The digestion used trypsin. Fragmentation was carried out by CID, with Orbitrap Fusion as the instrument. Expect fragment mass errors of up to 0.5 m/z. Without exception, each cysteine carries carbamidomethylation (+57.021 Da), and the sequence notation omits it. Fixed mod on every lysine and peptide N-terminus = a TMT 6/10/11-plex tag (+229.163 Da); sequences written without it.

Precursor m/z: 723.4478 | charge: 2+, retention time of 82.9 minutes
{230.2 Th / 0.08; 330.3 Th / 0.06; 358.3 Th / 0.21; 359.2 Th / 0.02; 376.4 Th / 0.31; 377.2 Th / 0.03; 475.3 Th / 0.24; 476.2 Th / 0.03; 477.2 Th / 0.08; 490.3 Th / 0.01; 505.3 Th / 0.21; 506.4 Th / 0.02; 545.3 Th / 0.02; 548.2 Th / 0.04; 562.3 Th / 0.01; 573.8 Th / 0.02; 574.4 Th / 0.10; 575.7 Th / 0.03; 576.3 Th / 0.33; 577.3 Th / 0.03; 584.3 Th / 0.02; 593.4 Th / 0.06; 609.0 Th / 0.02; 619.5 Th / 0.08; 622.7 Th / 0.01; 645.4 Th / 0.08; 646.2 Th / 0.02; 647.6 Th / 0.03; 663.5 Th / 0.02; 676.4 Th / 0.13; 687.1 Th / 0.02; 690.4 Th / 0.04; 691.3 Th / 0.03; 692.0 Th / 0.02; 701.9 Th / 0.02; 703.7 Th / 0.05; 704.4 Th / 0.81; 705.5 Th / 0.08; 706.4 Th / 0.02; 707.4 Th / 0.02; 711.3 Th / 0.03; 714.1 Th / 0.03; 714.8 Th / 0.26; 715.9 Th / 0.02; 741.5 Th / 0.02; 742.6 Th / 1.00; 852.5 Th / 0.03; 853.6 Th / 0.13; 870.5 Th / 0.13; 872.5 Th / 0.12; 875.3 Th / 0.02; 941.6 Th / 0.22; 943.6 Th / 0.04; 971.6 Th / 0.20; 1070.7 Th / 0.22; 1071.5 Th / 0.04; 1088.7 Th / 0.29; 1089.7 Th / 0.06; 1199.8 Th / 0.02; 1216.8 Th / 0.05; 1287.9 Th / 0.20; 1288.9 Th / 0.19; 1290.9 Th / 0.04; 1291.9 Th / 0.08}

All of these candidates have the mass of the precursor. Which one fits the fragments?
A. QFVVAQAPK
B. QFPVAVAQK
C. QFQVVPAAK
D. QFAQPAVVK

It's D: QFAQPAVVK. Matched b and y ions per candidate: 7 for A, 8 for B, 7 for C and 15 for D.

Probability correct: 99%
Fragment matches: y1 at 376.4 | y2 at 475.3 | y3 at 574.4 | y4 at 645.4 | y5 at 742.6 | y6 at 870.5 | y7 at 941.6 | y8 at 1088.7 | b1 at 358.3 | b2 at 505.3 | b3 at 576.3 | b4 at 704.4 | b6 at 872.5 | b7 at 971.6 | b8 at 1070.7 | y6-NH3 at 853.6 | a1 at 330.3 | a2 at 477.2 | a3 at 548.2 | a4 at 676.4 | a7 at 943.6 | y1 13C at 377.2 | y2 13C at 476.2 | b2 13C at 506.4 | b3 13C at 577.3 | b4 13C at 705.5 | b8 13C at 1071.5 | y8 13C at 1089.7